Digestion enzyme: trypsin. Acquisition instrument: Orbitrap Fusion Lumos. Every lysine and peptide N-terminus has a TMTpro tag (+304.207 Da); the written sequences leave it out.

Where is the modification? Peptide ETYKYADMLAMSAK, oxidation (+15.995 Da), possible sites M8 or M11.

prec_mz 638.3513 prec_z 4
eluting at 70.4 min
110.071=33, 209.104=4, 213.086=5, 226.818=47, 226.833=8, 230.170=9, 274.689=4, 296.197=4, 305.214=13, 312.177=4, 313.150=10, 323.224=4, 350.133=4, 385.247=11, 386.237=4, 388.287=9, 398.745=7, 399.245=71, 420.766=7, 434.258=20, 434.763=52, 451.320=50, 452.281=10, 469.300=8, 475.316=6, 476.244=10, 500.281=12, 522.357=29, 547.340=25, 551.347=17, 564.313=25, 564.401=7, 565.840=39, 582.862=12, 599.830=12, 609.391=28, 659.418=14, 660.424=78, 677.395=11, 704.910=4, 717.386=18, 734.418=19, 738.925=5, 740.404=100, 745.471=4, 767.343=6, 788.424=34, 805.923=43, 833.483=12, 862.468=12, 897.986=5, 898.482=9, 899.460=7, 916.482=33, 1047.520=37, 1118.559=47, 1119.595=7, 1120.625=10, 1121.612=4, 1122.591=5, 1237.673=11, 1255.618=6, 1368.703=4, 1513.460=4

So it is M11: ETYKYADMLAM(+15.99)SAK. The ion evidence from b8^2 at 805.923, b9^2 at 862.468 and b10^2 at 897.986 matches a modified M11 and not a modification on M8.

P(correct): 99%
Peak identities: 451.320 = y1; 522.357 = y2; 609.391 = y3; 434.258 = b1; 565.840 = b4^2; 740.404 = b7^2; 805.923 = b8^2; 862.468 = b9^2; 897.986 = b10^2; 296.197 = y3-18^2; 350.133 = internal YAD; 305.214 = whole tag; 898.482 = b10^2 M+1
Another precursor seems to contribute: EILHAMQAQITAER/3 at m/z 639.02, with 476.244 = y4; 547.340 = b2; 660.424 = b3; 717.386 = y6; 788.424 = y7; 916.482 = y8; 1118.559 = y10; 1255.618 = y11; 1368.703 = y12